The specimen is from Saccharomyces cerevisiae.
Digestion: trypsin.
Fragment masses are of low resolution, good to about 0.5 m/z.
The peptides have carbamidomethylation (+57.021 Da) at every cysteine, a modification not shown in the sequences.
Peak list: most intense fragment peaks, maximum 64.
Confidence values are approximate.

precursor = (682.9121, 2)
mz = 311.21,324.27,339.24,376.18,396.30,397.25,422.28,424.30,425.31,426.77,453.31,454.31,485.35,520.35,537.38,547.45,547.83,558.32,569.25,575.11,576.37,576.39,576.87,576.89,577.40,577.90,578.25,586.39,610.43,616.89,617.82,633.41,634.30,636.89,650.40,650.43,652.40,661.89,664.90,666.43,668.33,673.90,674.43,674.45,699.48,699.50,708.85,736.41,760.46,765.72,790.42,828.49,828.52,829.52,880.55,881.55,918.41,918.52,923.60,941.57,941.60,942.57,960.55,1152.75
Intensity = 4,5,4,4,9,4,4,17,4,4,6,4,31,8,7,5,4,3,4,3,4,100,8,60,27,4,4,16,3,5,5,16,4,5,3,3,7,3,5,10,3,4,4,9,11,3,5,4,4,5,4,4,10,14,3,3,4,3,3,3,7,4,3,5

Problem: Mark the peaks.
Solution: {"y4": 485.35, "y5": 586.39, "y6": 699.48, "y7": 828.52, "y8": 941.60, "y10^2+": 576.39, "y11^2+": 633.41, "b3": 311.21, "b4": 424.30, "b5": 537.38, "b6": 666.43, "b8": 880.55, "y8-H2O": 923.60, "b5-NH3": 520.35, "b9-NH3": 960.55, "a4": 396.30, "b4 M+1": 425.31, "y8 M+1": 942.57}

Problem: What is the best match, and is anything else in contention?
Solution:
1) VNPLIELTPIQK - 0.99

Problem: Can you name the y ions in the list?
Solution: y4, y5, y6, y7, y8, y10 and y11.

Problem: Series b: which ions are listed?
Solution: b3, b4, b5, b6 and b8.

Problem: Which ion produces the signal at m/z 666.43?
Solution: The signal at m/z 666.43 is annotated b6: the first 6 residues (VNPLIE), charge 1+.